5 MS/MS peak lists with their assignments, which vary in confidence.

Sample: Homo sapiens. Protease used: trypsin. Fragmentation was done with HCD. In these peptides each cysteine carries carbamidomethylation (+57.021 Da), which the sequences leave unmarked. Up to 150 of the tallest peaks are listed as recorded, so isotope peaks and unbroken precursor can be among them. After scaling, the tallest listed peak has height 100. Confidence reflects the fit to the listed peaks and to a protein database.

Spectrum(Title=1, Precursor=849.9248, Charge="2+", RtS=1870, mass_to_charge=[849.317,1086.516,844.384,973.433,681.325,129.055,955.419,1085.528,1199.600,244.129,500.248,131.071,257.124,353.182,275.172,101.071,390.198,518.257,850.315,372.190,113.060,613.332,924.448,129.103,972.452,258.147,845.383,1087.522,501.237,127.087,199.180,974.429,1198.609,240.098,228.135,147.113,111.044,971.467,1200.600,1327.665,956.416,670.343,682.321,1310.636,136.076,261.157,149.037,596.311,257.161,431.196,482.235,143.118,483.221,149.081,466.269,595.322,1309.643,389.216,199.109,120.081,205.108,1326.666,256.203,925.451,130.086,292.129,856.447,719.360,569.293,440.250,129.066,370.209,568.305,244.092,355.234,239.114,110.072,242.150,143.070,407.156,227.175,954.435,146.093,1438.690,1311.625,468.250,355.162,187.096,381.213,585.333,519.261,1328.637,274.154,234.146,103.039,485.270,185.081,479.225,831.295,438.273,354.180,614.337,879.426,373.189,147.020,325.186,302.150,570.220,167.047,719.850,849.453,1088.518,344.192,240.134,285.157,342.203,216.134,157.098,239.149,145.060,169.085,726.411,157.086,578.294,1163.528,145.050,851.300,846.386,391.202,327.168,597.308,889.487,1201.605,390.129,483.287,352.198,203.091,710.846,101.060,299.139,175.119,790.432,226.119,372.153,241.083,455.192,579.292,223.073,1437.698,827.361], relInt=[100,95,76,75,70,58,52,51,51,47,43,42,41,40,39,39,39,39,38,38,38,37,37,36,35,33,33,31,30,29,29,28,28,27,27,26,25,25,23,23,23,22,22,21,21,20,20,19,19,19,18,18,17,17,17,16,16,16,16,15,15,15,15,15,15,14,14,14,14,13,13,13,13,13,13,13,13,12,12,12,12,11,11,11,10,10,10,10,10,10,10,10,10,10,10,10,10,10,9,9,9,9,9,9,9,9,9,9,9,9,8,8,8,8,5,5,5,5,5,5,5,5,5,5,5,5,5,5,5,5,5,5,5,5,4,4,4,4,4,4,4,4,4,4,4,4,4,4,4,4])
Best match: SGVQQLIQYYQDQK as its M+1 isotope (0.70); alternatively SGVQQLIQ[+0.9840]YYQDQK (0.20)
Explained peaks (best match): imm. Q = 101.071 | y1-H2O = 129.103 | y1-NH3 = 130.086 | imm. Y = 136.076 | b2 = 145.060 | y1 = 147.113 | a3 = 216.134 | b3-H2O = 226.119 | b3 = 244.129 | y2-H2O = 257.161 | y2-NH3 = 258.147 | y2 = 275.172 | internal-GVQ = 285.157 | a4 = 344.192 | b4-H2O = 354.180 | b4-NH3 = 355.162 | internal-QLI = 355.234 | internal-QQL = 370.209 | internal-QDQ = 372.153 | b4 = 372.190 | y3 = 390.198 | y3+i = 391.202 | internal-YQD = 407.156 | internal-QYY = 455.192 | b5-H2O = 482.235 | b5-NH3 = 483.221 | b5 = 500.248 | y4-NH3 = 501.237 | y4 = 518.257 | y4+i = 519.261 | internal-YYQD = 570.220 | a6 = 585.333 | b6-H2O = 595.322 | b6-NH3 = 596.311 | b6 = 613.332 | b6+i = 614.337 | y5 = 681.325 | y11-NH3²⁺ = 719.360 | b7 = 726.411 | y6-NH3 = 827.361 | y6 = 844.384 | y6+i = 845.383 | y6+2i = 846.386 | y7-H2O = 954.435 | y7-NH3 = 955.419 | y7-NH3+i = 956.416 | y7 = 972.452 | y8 = 1085.528 | y9 = 1198.609 | y10-NH3 = 1309.643 | y10-NH3+i = 1310.636 | y10 = 1326.666 | y10+i = 1327.665 | y11-NH3 = 1437.698 | y11-NH3+i = 1438.690

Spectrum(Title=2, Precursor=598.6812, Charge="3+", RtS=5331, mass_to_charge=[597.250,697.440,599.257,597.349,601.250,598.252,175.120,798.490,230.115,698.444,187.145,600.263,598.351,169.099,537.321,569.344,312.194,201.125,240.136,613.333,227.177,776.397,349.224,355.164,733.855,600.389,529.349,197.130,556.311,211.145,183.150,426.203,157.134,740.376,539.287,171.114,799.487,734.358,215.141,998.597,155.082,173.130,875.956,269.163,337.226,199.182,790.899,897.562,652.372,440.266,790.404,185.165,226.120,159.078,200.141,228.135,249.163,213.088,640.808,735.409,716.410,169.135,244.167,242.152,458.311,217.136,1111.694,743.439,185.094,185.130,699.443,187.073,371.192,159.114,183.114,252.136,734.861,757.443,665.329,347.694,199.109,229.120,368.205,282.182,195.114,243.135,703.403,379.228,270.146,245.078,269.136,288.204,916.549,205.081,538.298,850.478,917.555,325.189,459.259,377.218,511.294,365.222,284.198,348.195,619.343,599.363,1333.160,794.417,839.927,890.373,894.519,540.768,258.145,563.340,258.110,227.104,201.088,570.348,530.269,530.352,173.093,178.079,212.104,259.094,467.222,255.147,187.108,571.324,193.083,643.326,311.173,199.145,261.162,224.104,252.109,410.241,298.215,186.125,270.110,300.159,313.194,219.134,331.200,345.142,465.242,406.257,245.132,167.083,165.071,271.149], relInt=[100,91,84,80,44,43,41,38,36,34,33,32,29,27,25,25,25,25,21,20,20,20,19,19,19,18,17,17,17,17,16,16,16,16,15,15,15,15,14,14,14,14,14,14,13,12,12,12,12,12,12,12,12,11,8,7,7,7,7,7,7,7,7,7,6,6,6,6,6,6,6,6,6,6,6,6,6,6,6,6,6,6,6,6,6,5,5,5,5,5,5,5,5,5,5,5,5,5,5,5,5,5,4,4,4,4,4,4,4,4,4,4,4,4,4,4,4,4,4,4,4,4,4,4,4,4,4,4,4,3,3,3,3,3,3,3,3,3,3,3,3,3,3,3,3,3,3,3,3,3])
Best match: GSPAADAILTVTPAAAVLR (0.99)
Mass error: +9.5 ppm
Backbone bonds with an ion: 10 of 18
Explained peaks: y1 = 175.120 | b3-H2O = 224.104 | internal-PAA = 240.136 | internal-AAV = 242.152 | internal-TPA-H2O = 252.136 | internal-AAD = 258.110 | internal-TPA = 270.146 | internal-AVL = 284.198 | y2 = 288.204 | internal-AIL = 298.215 | internal-DAI = 300.159 | internal-PAAA = 311.173 | y7²⁺ = 349.224 | internal-PAAD = 355.164 | internal-ADAI = 371.192 | internal-PAAAV = 410.241 | internal-PAADA = 426.203 | y4 = 458.311 | y5 = 529.349 | y5+i = 530.352 | internal-PAADAI = 539.287 | y6 = 600.389 | b8-H2O = 665.329 | y7 = 697.440 | y7+i = 698.444 | y7+2i = 699.443 | y8 = 798.490 | y8+i = 799.487 | y9 = 897.562 | y10 = 998.597 | y11 = 1111.694

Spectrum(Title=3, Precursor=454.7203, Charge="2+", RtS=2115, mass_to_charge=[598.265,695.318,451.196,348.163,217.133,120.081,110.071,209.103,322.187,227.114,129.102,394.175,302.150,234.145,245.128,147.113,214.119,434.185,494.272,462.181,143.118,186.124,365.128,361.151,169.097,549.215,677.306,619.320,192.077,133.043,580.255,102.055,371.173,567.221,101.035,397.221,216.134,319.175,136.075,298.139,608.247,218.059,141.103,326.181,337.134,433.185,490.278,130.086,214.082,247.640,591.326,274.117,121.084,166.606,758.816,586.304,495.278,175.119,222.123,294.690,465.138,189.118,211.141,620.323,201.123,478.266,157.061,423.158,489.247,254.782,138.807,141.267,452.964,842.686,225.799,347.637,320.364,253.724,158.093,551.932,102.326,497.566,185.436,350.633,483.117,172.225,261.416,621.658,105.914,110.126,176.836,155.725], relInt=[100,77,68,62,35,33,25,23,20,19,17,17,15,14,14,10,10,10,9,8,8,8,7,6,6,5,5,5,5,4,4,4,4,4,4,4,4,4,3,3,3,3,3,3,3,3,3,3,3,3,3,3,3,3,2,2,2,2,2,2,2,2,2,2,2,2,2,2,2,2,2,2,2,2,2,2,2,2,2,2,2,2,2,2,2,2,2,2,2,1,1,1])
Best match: [+43.0058]-GLPFGCSK (0.99)
Mass error: +4.2 ppm
Backbone bonds with an ion: 7 of 7
Explained peaks: b1 = 101.035 | imm. F = 120.081 | imm. F+i = 121.084 | y1-H2O = 129.102 | y1-NH3 = 130.086 | imm. C(cam) = 133.043 | y1 = 147.113 | a2 = 186.124 | b2 = 214.119 | y2-H2O = 216.134 | internal-PF-CO = 217.133 | internal-GC = 218.059 | y2 = 234.145 | internal-PF = 245.128 | internal-PFG = 302.150 | y6²⁺ = 348.163 | internal-FGC = 365.128 | y3 = 394.175 | y4-H2O = 433.185 | y4 = 451.196 | internal-PFGC = 462.181 | internal-PFGCS = 549.215 | y5-H2O = 580.255 | y5 = 598.265 | y6-H2O = 677.306 | y6 = 695.318

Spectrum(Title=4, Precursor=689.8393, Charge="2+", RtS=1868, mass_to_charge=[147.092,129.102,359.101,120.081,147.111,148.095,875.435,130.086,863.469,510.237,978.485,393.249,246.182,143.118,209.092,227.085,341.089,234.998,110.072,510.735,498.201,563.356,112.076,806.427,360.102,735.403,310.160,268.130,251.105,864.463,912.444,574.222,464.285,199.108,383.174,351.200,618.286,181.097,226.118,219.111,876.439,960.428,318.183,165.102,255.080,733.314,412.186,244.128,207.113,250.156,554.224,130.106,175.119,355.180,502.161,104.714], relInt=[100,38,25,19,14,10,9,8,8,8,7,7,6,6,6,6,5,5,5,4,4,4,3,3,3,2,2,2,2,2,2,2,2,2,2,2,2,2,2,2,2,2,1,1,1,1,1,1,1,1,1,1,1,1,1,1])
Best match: [+42.0106]-CLAEGAGDVAFVK (0.99)
Mass error: +3.0 ppm
Backbone bonds with an ion: 8 of 12
Explained peaks: imm. F = 120.081 | y1-H2O = 129.102 | y1-NH3 = 130.086 | y1-H2O+i = 130.106 | y1 = 147.111 | y2 = 246.182 | internal-VAF = 318.183 | y3 = 393.249 | y4 = 464.285 | b4-H2O = 498.201 | y5 = 563.356 | y7 = 735.403 | y8 = 806.427 | y9 = 863.469

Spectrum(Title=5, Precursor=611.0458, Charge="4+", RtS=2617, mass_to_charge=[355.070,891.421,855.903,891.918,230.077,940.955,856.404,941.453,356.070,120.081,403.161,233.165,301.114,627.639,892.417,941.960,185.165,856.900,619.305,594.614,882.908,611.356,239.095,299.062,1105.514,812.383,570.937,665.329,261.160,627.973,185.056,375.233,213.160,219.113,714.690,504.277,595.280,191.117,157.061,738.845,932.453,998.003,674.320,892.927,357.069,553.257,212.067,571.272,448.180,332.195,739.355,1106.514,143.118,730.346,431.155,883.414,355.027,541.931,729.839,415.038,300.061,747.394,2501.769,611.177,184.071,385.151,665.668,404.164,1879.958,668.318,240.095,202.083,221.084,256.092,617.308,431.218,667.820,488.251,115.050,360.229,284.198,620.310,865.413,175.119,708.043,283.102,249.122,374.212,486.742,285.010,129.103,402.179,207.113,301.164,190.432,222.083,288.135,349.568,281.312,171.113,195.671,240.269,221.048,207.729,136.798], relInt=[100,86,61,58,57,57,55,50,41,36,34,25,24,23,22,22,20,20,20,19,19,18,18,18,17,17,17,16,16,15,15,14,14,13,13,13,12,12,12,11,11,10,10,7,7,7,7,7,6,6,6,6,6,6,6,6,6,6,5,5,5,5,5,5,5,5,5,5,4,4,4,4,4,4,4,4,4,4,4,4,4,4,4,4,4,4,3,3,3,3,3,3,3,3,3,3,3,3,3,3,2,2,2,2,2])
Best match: NN[+0.9840]AFIVASFENKDENKDEISR (0.85); alternatively N[+0.9840]NAFIVASFENKDENKDEISR (0.15)
Mass error: +1.4 ppm
Backbone bonds with an ion: 17 of 20
Explained peaks (best match): imm. F = 120.081 | internal-VA-CO = 143.118 | internal-VA = 171.113 | y1 = 175.119 | internal-IV-CO = 185.165 | internal-AF-CO = 191.117 | a2 = 202.083 | b2-H2O = 212.067 | internal-IV = 213.160 | internal-AF = 219.113 | b2 = 230.077 | internal-FI-CO = 233.165 | internal-FI = 261.160 | b3-H2O = 283.102 | internal-IVA = 284.198 | b3 = 301.114 | internal-AFI = 332.195 | internal-FIV = 360.229 | y3 = 375.233 | b4-NH3 = 431.155 | y7²⁺ = 431.218 | b4 = 448.180 | y8-H2O²⁺ = 486.742 | y4 = 504.277 | y13³⁺ = 541.931 | y9²⁺ = 553.257 | y14³⁺ = 570.937 | y14³⁺+i = 571.272 | y15³⁺ = 594.614 | y10²⁺ = 617.308 | y5 = 619.305 | y5+i = 620.310 | y16³⁺ = 627.639 | y16³⁺+i = 627.973 | y17³⁺ = 665.329 | y17³⁺+i = 665.668 | y11²⁺ = 674.320 | y12-H2O²⁺ = 729.839 | y12-NH3²⁺ = 730.346 | y12²⁺ = 738.845 | y6 = 747.394 | y13²⁺ = 812.383 | y14²⁺ = 855.903 | y14²⁺+i = 856.404 | y14²⁺+2i = 856.900 | y15-NH3²⁺ = 882.908 | y15-NH3²⁺+i = 883.414 | y15²⁺ = 891.421 | y15²⁺+i = 891.918 | y15²⁺+2i = 892.417 | y15²⁺+3i = 892.927 | y16-NH3²⁺ = 932.453 | y16²⁺ = 940.955 | y16²⁺+i = 941.453 | y16²⁺+2i = 941.960 | y9 = 1105.514 | y9+i = 1106.514